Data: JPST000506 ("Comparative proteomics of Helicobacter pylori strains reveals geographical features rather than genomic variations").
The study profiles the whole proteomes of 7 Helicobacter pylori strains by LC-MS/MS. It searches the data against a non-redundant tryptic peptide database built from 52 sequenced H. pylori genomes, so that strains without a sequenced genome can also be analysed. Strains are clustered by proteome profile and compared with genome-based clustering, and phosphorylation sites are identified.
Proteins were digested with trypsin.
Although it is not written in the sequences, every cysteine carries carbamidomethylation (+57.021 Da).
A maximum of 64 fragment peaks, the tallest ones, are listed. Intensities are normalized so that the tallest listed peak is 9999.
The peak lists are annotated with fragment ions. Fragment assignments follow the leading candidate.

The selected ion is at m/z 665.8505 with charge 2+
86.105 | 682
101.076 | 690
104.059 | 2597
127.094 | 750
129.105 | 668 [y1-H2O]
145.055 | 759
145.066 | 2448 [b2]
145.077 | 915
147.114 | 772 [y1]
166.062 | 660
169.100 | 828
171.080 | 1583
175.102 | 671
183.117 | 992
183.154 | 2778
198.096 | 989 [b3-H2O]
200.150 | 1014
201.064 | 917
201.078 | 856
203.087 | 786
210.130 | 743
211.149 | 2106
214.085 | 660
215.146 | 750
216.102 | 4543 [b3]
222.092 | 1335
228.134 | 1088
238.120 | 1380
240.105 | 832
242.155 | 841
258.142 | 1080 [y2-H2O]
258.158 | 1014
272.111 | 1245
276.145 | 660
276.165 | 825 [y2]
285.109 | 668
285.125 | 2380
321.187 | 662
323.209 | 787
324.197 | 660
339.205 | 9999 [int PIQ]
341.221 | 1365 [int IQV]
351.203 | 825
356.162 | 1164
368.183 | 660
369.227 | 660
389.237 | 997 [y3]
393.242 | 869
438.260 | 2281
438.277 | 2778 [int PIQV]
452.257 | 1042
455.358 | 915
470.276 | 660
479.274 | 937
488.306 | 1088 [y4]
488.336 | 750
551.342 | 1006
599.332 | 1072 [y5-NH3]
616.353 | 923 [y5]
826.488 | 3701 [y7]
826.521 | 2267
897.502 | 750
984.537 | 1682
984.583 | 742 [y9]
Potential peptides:
1. SGAMSAPIQVLEK | secure, 99%
PTMs: none; Chemical formula: C57H99N15O19S; Precursor error: -7.4 ppm; Bonds covered: 9 of 12; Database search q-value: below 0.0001; Protein: Protein translocase subunit SecD (secD, O26074); Protein positions: 328-340; Species: Helicobacter pylori; Residues the ladder does not order: S1-G2, S5-A6, P7-I8